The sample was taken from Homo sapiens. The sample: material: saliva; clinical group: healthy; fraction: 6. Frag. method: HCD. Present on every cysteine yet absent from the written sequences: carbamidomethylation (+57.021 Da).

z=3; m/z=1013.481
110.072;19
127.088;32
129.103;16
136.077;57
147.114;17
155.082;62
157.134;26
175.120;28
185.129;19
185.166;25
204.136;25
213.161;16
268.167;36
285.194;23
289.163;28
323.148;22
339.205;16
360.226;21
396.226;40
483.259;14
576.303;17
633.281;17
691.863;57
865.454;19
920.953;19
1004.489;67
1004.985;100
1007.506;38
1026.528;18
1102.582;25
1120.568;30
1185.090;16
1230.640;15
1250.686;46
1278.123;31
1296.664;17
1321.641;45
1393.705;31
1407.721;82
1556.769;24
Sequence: GPLQSGEESTGTNIGEALGHGLGDALSEGVGK selected as M+1
Reliability: 90%
Modifications: none
Elemental formula: C126H205N37O50
Calculated mass: 3036.4636 Da
Matched intensity: 45%
Protein: Dermokine (DMKN, Q6E0U4)
Protein positions: 22-53
Organism: Homo sapiens
Precursor neutral mass: 3037.421 Da (M+1 peak)
Order taken from the database: G1-P2, G6-E7, S9-T10, G11-L18, G19-H20, G21-L26, S27-E28, G29-V30
What each peak is: 110.072 (H immonium), 127.088 (a2), 129.103 (y1-18), 147.114 (y1), 155.082 (b2), 157.134 (int. AL-28), 185.129 (int. AL), 204.136 (y2), 268.167 (b3), 285.194 (y3-18), 339.205 (int. PLQ), 360.226 (y4), 396.226 (b4), 483.259 (b5), 576.303 (y6), 1026.528 (y22^2+), 1102.582 (y12), 1120.568 (y24^2+), 1185.090 (y25^2+), 1278.123 (y27^2+), 1296.664 (y14), 1321.641 (y28^2+)